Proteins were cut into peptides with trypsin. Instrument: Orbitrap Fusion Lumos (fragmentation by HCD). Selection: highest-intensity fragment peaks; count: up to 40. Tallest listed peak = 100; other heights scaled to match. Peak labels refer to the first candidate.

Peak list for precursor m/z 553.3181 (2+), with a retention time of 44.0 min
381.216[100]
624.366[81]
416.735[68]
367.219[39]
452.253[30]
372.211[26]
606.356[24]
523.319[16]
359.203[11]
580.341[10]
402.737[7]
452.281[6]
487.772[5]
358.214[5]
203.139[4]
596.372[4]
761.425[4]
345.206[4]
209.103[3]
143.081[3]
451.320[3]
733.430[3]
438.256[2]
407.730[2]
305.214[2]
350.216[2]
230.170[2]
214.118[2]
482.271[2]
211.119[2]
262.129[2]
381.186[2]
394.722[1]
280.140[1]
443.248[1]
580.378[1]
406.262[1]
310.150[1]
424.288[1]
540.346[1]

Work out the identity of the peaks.
203.139 -> y2, 482.271 -> y5, 452.281 -> b1, 523.319 -> b2, 624.366 -> b3, 761.425 -> b4, 381.216 -> b4++, 416.735 -> b5++, 452.253 -> b6++, 487.772 -> b7++, 606.356 -> b3-H2O, 372.211 -> b4-H2O++, 407.730 -> b5-H2O++, 443.248 -> b6-H2O++, 424.288 -> a1, 596.372 -> a3, 733.430 -> a4, 143.081 -> AA internal, 209.103 -> HA internal, 214.118 -> AAA internal, 280.140 -> HAA internal, 310.150 -> ATH internal, 381.186 -> ATHA internal, 305.214 -> tag ion

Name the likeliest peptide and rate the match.
  [TMTpro]-FATHAAAL | 0.99